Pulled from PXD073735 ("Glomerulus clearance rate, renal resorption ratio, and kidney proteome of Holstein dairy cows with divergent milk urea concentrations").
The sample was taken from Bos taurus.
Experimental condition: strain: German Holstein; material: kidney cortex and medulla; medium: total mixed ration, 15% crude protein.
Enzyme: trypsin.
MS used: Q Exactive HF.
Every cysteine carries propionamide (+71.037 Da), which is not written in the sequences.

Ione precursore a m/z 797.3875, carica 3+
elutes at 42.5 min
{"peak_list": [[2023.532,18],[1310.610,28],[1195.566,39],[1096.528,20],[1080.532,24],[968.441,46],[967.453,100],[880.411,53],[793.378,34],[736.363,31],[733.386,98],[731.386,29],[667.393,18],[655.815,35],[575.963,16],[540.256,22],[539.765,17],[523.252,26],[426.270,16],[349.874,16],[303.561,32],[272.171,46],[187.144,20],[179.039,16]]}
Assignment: TPVKEPNSENVDISSGGGVTGW(diox)K
Estimated confidence: toss-up, 40%
Observed mass: 2389.141 Da
Fragment annotation:
- 523.252: y4
- 736.363: y7
- 793.378: y8
- 880.411: y9
- 967.453: y10
- 1080.532: y11
- 1195.566: y12
- 426.270: b4
- 1096.528: b10
- 1310.610: b12
- 655.815: b12(2+)
- 539.765: b10-H2O(2+)
- 540.256: b10-NH3(2+)